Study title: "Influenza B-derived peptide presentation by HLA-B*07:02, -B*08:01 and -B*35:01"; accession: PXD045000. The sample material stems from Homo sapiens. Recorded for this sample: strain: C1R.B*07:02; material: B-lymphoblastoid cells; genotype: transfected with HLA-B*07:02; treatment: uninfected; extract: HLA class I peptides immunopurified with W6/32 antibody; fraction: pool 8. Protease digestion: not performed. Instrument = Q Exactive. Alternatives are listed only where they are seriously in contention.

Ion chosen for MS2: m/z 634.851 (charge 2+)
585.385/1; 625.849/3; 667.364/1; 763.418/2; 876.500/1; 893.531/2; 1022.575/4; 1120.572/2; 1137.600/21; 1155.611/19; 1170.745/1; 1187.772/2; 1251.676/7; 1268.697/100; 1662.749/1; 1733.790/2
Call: RPRQEIIEDL
Reliability: probable, 90%
Modifications: none
Theoretical neutral mass: 1267.6884 Da
Intensity explained: 80%
Order taken from the database: R1-E5
Ion assignments: 625.849 (precursor-H2O++), 667.364 (b5), 763.418 (b6-NH3), 876.500 (b7-NH3), 893.531 (b7), 1022.575 (b8), 1120.572 (b9-NH3), 1137.600 (b9), 1268.697 (precursor)